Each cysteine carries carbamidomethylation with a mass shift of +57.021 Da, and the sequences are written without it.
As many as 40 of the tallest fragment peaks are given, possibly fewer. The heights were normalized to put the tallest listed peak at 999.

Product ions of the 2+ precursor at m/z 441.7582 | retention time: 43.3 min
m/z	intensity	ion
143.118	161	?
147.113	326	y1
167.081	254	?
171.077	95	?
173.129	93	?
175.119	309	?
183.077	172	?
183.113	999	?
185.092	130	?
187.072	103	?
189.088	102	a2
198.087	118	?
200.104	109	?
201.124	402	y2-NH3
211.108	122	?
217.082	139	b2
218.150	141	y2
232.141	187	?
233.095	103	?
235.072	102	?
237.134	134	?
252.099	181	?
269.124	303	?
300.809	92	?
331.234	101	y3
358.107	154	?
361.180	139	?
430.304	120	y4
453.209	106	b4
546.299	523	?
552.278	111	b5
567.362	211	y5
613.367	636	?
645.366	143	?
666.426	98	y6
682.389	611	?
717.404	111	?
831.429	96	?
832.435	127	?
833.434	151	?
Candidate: N(deam)TVHVLAK (highly likely, 95%)
Theoretical neutral mass: 881.4971 Da
Precursor error: +5.4 ppm
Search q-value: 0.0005
Source protein: Uricase (Uox, P09118)
Location: 73-80
Stretches of unproven order: N1-T2

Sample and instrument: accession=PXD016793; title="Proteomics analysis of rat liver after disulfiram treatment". Source species: Rattus norvegicus. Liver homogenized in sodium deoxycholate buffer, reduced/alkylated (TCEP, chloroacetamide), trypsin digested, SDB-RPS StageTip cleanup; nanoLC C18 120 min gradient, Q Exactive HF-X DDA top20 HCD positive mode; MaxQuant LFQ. Conditions of this sample: strain: Sprague-Dawley; material: liver; treatment: disulfiram; dose: 100 mg/kg body weight; medium: standard diet; time: 12 weeks. Protein digestion was performed with trypsin. The fragments were produced by HCD.